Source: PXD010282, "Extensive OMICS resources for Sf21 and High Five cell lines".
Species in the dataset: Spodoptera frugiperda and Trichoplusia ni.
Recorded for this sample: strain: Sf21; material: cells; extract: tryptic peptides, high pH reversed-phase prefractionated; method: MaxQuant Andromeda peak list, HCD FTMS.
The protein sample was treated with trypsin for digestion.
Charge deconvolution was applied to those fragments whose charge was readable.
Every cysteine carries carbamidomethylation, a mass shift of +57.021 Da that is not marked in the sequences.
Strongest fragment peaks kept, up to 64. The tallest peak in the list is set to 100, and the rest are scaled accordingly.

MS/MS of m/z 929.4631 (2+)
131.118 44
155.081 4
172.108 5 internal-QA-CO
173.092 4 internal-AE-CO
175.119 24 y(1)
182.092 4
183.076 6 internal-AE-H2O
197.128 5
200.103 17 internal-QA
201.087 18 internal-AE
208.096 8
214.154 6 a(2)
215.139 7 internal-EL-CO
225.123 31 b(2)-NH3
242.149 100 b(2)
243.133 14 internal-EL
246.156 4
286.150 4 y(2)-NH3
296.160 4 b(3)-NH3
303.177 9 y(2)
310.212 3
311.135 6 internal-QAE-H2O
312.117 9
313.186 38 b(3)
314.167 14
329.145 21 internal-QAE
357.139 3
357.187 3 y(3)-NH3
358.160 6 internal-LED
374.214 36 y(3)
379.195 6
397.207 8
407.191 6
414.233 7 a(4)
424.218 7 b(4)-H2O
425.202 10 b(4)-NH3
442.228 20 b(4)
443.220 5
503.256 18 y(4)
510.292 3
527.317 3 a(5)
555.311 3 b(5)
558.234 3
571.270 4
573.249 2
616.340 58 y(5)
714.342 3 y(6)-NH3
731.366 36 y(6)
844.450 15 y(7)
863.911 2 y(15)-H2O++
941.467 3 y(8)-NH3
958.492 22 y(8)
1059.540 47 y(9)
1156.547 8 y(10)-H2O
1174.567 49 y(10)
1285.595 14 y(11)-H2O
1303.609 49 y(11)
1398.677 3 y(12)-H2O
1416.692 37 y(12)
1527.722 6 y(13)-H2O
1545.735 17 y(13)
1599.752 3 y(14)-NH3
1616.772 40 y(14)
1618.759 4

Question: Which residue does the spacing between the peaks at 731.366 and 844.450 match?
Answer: gap=113.084; residue=leucine or isoleucine (L/I); residue mass=113.084

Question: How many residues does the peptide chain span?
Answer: Residues: 16.

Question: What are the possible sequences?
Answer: IQAELEDTNIDLEAQR
Estimated confidence: 0.99

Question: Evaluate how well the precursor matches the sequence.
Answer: Error in ppm: 0.0 (calculated m/z 929.4631).